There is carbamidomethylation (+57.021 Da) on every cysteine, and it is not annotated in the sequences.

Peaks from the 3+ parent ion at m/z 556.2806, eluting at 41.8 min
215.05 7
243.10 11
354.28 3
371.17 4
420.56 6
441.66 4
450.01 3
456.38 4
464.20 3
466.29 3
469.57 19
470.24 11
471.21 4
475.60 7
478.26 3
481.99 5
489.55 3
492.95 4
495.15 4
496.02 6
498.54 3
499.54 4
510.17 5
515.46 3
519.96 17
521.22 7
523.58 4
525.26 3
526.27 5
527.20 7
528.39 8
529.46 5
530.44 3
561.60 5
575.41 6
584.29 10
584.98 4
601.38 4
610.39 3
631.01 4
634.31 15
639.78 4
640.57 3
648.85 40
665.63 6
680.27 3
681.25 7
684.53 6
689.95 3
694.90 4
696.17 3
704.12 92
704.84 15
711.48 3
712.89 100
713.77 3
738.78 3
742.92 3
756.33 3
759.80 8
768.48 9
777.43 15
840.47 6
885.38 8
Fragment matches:
  243.10 b2
  371.17 b3
  470.24 y8^2
  519.96 y9^2
  584.29 y10^2
  648.85 y11^2
  712.89 y12^2
  768.48 y13-H2O^2
  777.43 y13^2
  840.47 y7
Sequence: LEQEEVVHLQAT[Formyl]DK, likely, 75%; or LEQEEVVHLQATDK[Formyl], unlikely, 5%
The doubt is over which residue is modified.
Measured neutral mass: 1665.820 Da

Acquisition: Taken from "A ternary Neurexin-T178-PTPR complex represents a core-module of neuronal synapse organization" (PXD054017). Species in the dataset: Mus musculus and Rattus norvegicus. Sample conditions: material: brain membrane fraction; treatment: control IgG affinity purification; method: Orbitrap Elite, CID top10. Proteins were digested with trypsin. Peptide fragmentation: CID. Low-resolution MS/MS; allow 0.5 m/z on fragment masses.